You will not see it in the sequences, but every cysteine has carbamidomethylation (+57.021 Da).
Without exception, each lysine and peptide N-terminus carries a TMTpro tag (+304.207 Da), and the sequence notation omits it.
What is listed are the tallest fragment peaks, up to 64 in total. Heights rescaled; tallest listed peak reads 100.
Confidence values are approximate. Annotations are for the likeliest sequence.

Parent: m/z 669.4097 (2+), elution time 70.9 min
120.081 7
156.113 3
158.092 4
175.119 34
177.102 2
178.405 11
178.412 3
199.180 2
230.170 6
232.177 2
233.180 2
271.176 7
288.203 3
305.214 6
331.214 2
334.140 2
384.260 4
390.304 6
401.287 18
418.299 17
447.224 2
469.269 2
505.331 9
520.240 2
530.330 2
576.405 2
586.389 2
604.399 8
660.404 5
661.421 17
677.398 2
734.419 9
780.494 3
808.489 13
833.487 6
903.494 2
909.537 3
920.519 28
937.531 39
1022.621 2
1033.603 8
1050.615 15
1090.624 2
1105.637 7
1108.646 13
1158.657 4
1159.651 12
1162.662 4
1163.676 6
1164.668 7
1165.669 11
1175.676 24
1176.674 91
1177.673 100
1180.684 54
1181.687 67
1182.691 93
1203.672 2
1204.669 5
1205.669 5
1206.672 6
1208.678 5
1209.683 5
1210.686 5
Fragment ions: immonium F 120.081; y1-NH3 158.092; y1 175.119; y2-NH3 271.176; y2 288.203; cleaved tag 305.214; internal GFE 334.140; y3-NH3 384.260; a1 390.304; y3 401.287; b1 418.299; internal GFEL 447.224; b2 505.331; y4 530.330; a3 576.405; b3-H2O 586.389; b3 604.399; parent-H2O(2+) 660.404; b4 661.421; y5 677.398; y6 734.419; a5 780.494; b5 808.489; y7 833.487; y8-NH3 903.494; a6 909.537; y8 920.519; b6 937.531; a7 1022.621; b7 1050.615
Peptide matches: {"LSVGFELLR": "99%"}
Modifications: only the fixed ones; Molecular formula: C56[13C]7H105N13[15N]2O16; Calculated mass: 1336.8039 Da; Precursor error: +0.7 ppm; Explained intensity: 33%; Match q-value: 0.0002; From protein: G patch domain-containing protein 1 (GPATCH1, Q9BRR8); Position in protein: 153-161; Organism: Homo sapiens; Neutral mass: 1336.805 Da; Residues the ladder does not order: none

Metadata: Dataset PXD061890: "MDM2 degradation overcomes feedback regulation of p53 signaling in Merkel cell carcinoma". Organism: Homo sapiens. Digestion protease: trypsin. Spectra were acquired by HCD fragmentation; the instrument was Orbitrap Fusion Lumos.